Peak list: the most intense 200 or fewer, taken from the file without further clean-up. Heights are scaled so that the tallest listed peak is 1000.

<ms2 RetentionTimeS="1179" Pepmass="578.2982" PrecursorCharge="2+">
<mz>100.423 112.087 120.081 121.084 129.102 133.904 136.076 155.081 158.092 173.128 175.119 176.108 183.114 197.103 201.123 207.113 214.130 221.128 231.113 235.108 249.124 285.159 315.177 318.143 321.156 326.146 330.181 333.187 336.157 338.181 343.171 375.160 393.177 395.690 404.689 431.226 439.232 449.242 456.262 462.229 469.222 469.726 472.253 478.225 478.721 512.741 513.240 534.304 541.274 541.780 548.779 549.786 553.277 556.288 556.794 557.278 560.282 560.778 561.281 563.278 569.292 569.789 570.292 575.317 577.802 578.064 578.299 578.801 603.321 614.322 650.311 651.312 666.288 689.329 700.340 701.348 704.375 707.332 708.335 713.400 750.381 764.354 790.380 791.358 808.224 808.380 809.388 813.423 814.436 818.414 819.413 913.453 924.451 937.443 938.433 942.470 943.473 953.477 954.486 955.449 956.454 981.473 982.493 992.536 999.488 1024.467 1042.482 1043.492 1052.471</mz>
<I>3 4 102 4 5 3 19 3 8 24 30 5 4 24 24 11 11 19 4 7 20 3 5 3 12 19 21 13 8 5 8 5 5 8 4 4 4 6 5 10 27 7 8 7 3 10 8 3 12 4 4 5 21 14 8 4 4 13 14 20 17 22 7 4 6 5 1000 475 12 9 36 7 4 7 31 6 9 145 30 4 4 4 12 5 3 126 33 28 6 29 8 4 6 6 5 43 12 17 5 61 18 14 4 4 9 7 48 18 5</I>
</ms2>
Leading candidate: GRELFTNYR [99%]
Modified residues: none | Formula: C51H78N16O15 | Matched intensity: 67% | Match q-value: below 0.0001 | Taxon: Cellulophaga lytica | Observed mass: 1154.582 Da | Stretches of unproven order: none
Peak assignments:
mz,ion
175.119,y1+ +R
338.181,y2+ +Y
553.277,y4+ +TN
700.340,y5+ +F
813.423,y6+ +L
942.470,y7+ +E
549.786,y8++ +R
214.130,b2+ +GR
343.171,b3+ +E
456.262,b4+ +L
603.321,b5+ +F
704.375,b6+ +T
818.414,b7+ +N
981.473,b8+ +Y
158.092,y1-NH3+
321.156,y2-NH3+
924.451,y7-H2O+
541.274,y8-NH3++
197.103,b2-NH3+
326.146,b3-NH3+
439.232,b4-NH3+
315.177,a3+
953.477,a8+
569.292,prec-H2O++
569.789,prec-NH3++
578.299,prec++
112.087,immonium R-NH3
120.081,immonium F
136.076,immonium Y
121.084,immonium F M+1
541.780,y8-NH3++ M+1
570.292,prec-NH3++ M+1
578.801,prec++ M+1
701.348,y5+ M+1
819.413,b7+ M+1
943.473,y7+ M+1
954.486,a8+ M+1
Probably co-isolated: LSFTGSTETGR, 2+, precursor 578.29. Ions: b2+ 201.123, y3+ 333.187, b4+ 449.242, y4+ 462.229, y5+ 563.278, y6+ 650.311, y7+ 707.332, y8+ 808.380, y9+ 955.449, y10+ 1042.482

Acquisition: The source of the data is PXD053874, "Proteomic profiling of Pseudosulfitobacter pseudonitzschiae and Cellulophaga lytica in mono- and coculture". Species listed for the study: Cellulophaga lytica and Pseudosulfitobacter pseudonitzschiae. Cells harvested from RMAR agar plates, lysed in SDS/DTT buffer by sonication, digested using protein aggregation capture on microparticles; nano-LC (nLC1000) Orbitrap Exploris 480 data-dependent MS/MS, label-free quantification with MaxQuant. The sample: material: cells from agar colonies; medium: RMAR agar (1.2% agar). The peptides come from proteins digested with trypsin. Instrument: Orbitrap Exploris 480 (fragmentation by HCD).